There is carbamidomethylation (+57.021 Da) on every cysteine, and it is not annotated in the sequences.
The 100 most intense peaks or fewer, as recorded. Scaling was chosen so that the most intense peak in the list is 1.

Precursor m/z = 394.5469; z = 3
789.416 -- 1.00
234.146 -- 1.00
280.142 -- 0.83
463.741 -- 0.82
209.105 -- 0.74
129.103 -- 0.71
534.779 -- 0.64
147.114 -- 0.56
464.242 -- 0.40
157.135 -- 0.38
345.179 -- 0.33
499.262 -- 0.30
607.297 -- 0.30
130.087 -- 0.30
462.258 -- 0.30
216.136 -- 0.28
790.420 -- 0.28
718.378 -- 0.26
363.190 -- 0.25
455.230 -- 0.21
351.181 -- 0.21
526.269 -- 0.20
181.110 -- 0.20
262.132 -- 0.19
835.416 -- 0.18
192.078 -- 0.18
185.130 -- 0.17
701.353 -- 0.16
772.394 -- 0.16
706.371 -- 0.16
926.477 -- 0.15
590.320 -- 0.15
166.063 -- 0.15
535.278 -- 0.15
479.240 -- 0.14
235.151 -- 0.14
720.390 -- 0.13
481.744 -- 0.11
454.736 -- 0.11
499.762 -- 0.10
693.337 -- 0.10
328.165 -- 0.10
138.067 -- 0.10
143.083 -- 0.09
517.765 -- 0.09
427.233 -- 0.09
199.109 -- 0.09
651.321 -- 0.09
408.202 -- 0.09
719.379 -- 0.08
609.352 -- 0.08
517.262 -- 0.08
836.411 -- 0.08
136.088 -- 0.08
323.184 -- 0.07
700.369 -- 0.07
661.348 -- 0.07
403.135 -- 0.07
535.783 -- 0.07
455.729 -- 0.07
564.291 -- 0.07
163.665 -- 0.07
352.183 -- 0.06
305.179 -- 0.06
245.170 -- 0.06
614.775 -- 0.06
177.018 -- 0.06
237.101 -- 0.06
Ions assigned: 147.114 y1 +K, 234.146 y2 +S, 363.190 y3 +E, 462.258 y4 +V, 590.320 y5 +Q, 718.378 y6 +Q, 789.416 y7 +A, 926.477 y8 +H, 463.741 y8++, 499.262 y9++ +A, 534.779 y10++ +A, 185.130 b2 +LA, 720.390 b7, 129.103 y1-H2O, 130.087 y1-NH3, 216.136 y2-H2O, 345.179 y3-H2O, 700.369 y6-H2O, 701.353 y6-NH3, 351.181 y6-NH3++, 772.394 y7-NH3, 454.736 y8-H2O++, 455.230 y8-NH3++, 526.269 y10-NH3++, 157.135 a2, 143.083 internal AA, 181.110 internal AH-CO, 209.105 internal AH, 280.142 internal AAH, 328.165 internal AQQ, 408.202 internal AHAQ, 427.233 internal AQQV, 235.151 y2 M+1, 455.729 y8-NH3++ M+1, 464.242 y8++ M+1, 499.762 y9++ M+1, 535.278 y10++ M+1, 535.783 y10++ M+2, 719.379 y6 M+1, 790.420 y7 M+1
Candidate: LAAHAQQVESK
Confidence in the match: 99%
Modifications: none | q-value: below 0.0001 | Organism: Trichoplusia ni | Observed mass: 1180.619 Da | Stretches of unproven order: none

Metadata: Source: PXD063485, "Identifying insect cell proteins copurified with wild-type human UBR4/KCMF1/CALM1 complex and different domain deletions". The sample was prepared from Trichoplusia ni. Sample details: strain: High Five cells; material: purified recombinant human UBR4/KCMF1/CALM1 complex with copurified insect proteins; extract: HisTrap affinity and size-exclusion purification. Protein cleavage by trypsin. The spectra come from Orbitrap Exploris 480, and fragmentation was by HCD.